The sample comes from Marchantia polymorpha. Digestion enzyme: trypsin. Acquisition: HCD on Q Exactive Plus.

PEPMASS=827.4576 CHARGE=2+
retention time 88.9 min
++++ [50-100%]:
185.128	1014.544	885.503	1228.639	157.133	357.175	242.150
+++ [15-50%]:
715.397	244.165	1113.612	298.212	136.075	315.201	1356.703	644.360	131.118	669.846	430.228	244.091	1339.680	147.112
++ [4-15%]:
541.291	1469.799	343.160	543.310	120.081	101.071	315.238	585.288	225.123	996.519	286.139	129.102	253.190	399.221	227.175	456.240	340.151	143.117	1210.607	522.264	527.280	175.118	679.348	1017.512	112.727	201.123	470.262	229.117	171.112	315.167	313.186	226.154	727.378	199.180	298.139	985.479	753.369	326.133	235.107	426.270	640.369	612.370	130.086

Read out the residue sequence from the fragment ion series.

Precursor m/z 827.4576 at 2+ works out to 1652.901 Da neutral mass.

y ladder from the C-terminus, baseline water + proton = 19.018:
y1 147.112: +128.094 = K
y2 244.165: +97.053 = P
y3 315.201: +71.036 = A
y4 430.228: +115.027 = D
y5 543.310: +113.082 = L/I
y6 644.360: +101.050 = T
y7 715.397: +71.037 = A
y9 885.503: +170.106 = perhaps A + V, or G + L/I (order unknown)
y10 1014.544: +129.041 = E
y11 1113.612: +99.068 = V
y12 1228.639: +115.027 = D
y13 1356.703: +128.064 = Q
From: last y ion; to: whole peptide (MH+); difference: 297.20 = an unresolved gap

b fragments, read from the N-terminus, starting with one proton (1.007):
b2 185.128: +184.121 = perhaps A + L/I (order unknown)
b3 298.212: +113.084 = L/I
b4 426.270: +128.058 = Q
b6 640.369: +214.099 = perhaps D + V (order unknown)

From these steps alone: [184.121 Da]LQDVE[170.106 Da]ATLDAPK. I and L are not distinguished.

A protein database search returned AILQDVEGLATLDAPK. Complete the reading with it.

AI accounts for the 184.121 gap (calc. 184.121).
GL accounts for the 170.106 gap (calc. 170.106).
The peptide's calculated mass is 1652.899 Da.

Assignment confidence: near certain, 99%
What each peak is: {"immonium Q": 101.071, "y1-H2O": 129.102, "y1-NH3": 130.086, "internal-GL-CO": 143.117, "y1": 147.112, "a2": 157.133, "internal-GL": 171.112, "b2": 185.128, "internal-IL-CO": 199.180, "internal-VE-CO": 201.123, "y2-H2O": 226.154, "internal-IL": 227.175, "internal-VE": 229.117, "internal-LQ": 242.150, "internal-QD": 244.091, "y2": 244.165, "internal-VEG": 286.139, "b3": 298.212, "y3": 315.201, "internal-QDV": 343.160, "internal-LQD": 357.175, "internal-VEGL": 399.221, "b4": 426.270, "y4": 430.228, "internal-ILQD": 470.262, "y5": 543.310, "a6": 612.370, "b6": 640.369, "y6": 644.360, "y13-H2O++": 669.846, "y7": 715.397, "y9": 885.503, "y10": 1014.544, "y11": 1113.612, "y12": 1228.639, "y13-NH3": 1339.680, "y13": 1356.703}